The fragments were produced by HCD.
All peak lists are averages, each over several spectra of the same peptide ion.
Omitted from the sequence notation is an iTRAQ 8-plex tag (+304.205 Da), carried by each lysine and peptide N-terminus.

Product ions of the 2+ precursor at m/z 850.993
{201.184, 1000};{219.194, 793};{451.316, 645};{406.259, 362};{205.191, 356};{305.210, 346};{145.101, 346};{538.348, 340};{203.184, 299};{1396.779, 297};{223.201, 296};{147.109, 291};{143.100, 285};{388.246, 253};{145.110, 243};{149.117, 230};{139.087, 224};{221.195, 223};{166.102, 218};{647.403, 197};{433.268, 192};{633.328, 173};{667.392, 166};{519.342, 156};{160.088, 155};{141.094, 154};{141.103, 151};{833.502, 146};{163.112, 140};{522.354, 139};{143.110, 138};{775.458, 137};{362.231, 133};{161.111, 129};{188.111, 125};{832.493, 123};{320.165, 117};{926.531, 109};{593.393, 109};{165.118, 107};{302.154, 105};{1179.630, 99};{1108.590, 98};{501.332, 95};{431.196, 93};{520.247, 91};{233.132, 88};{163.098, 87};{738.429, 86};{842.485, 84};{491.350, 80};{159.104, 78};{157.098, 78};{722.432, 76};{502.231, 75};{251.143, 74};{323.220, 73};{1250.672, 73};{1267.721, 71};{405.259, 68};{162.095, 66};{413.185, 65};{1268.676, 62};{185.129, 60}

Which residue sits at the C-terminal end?
It is lysine (K).

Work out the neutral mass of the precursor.
1699.971 Da = 2 × (m/z − 1.00728).

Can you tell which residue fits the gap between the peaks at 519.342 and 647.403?
gap=128.061; residue=glutamine (Q); residue mass=128.059

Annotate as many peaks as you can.
451.316 (y1 +K); 522.354 (y2 +A); 593.393 (y3 +A); 722.432 (y4 +E); 926.531 (y6 +GF); 406.259 (b1 +T); 519.342 (b2 +I); 647.403 (b3 +Q); 775.458 (b4 +Q); 1108.590 (b7 +GFE); 1179.630 (b8 +A); 1250.672 (b9 +A); 501.332 (b2-18); 491.350 (a2); 842.485 (parent-17^2+); 305.210 (intact tag)

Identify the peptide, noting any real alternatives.
  TIQQGFEAAK - confident

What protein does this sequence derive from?
Penicillin-binding protein activator LpoA (lpoA, P45464), residues 275 to 284.

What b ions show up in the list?
b1, b2, b3, b4, b7, b8 and b9.

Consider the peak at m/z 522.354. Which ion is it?
m/z 522.354 is assigned as y2, that is, the last 2 residues (AK), charge 1+.